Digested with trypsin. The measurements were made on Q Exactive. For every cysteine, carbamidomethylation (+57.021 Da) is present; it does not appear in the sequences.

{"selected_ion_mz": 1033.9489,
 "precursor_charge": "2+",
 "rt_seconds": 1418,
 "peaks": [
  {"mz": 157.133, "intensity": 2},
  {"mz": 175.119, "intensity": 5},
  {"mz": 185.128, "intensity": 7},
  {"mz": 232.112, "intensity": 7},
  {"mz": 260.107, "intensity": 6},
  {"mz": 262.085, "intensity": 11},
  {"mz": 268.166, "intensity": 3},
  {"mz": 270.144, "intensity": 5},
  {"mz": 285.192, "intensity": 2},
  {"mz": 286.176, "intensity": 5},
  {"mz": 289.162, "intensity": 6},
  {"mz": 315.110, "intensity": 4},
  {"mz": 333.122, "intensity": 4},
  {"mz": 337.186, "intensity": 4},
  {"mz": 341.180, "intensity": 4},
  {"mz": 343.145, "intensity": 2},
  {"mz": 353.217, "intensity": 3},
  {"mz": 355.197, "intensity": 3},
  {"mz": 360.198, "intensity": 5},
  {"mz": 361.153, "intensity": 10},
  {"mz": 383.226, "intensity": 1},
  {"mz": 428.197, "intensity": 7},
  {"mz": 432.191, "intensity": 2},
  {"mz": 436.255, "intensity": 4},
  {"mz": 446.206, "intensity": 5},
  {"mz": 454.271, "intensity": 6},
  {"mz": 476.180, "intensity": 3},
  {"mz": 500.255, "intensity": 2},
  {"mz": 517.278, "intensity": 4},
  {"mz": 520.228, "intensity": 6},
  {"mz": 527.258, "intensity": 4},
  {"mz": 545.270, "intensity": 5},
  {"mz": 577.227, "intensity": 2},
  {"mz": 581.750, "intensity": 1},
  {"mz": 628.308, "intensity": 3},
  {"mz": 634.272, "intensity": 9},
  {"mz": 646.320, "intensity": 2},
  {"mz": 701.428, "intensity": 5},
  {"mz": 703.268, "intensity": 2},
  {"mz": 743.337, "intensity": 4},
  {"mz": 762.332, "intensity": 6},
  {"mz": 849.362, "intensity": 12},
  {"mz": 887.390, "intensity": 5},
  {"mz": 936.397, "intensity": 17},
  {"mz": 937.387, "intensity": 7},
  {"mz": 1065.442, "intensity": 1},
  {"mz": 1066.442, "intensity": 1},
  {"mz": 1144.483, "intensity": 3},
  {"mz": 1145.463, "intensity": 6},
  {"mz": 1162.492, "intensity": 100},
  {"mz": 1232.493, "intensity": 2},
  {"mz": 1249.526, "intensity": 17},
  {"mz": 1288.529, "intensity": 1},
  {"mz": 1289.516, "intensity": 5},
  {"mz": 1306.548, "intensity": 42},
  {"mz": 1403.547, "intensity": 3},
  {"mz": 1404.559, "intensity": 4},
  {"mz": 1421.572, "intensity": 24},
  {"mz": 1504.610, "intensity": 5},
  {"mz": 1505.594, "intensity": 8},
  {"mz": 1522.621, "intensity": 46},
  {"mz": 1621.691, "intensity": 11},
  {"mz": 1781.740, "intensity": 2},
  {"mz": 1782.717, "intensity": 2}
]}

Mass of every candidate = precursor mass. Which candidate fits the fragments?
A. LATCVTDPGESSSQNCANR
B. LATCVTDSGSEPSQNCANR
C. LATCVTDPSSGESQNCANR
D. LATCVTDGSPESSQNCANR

D, that is, LATCVTDGSPESSQNCANR. The number of matched b and y ions is 18 for A, 19 for B, 17 for C and 21 for D.

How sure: 99%
Marked peaks: 175.119 (y1+ +R), 289.162 (y2+ +N), 360.198 (y3+ +A), 520.228 (y4+ +C), 634.272 (y5+ +N), 762.332 (y6+ +Q), 849.362 (y7+ +S), 936.397 (y8+ +S), 1065.442 (y9+ +E), 1162.492 (y10+ +P), 581.750 (y10++), 1249.526 (y11+ +S), 1306.548 (y12+ +G), 1421.572 (y13+ +D), 1522.621 (y14+ +T), 1621.691 (y15+ +V), 185.128 (b2+ +LA), 286.176 (b3+ +T), 446.206 (b4+ +C), 545.270 (b5+ +V), 646.320 (b6+ +T), 1144.483 (y10-H2O+), 1145.463 (y10-NH3+), 1232.493 (y11-NH3+), 1288.529 (y12-H2O+), 1289.516 (y12-NH3+), 1403.547 (y13-H2O+), 1404.559 (y13-NH3+), 1504.610 (y14-H2O+), 1505.594 (y14-NH3+), 268.166 (b3-H2O+), 428.197 (b4-H2O+), 628.308 (b6-H2O+), 743.337 (b7-H2O+), 887.390 (b9-H2O+), 157.133 (a2+), 517.278 (a5+), 232.112 (int CV-CO), 260.107 (int CV), 262.085 (int TC), 315.110 (int ATC-H2O), 333.122 (int ATC), 343.145 (int TCV-H2O), 361.153 (int TCV), 432.191 (int ATCV), 476.180 (int CVTD), 1066.442 (y9+ isotope)